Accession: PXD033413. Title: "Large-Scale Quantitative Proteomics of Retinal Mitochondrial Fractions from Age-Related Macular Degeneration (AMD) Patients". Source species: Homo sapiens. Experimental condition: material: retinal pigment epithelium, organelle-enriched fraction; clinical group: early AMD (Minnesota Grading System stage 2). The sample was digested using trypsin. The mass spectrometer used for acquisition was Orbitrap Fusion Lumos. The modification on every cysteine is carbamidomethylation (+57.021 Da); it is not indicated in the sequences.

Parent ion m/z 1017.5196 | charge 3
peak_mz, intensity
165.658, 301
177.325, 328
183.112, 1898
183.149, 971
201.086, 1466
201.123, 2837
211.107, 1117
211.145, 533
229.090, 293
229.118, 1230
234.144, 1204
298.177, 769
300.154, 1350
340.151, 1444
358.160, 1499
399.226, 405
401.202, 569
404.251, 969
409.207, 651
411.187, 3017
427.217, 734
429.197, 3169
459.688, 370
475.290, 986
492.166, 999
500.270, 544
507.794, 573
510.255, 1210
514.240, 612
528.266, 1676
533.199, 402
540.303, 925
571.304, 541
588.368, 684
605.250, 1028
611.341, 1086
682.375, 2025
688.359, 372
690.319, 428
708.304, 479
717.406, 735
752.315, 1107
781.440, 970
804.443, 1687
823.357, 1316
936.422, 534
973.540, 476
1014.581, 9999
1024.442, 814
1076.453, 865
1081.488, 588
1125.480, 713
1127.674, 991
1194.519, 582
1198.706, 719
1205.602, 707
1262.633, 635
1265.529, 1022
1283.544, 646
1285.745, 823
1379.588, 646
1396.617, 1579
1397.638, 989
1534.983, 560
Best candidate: unassigned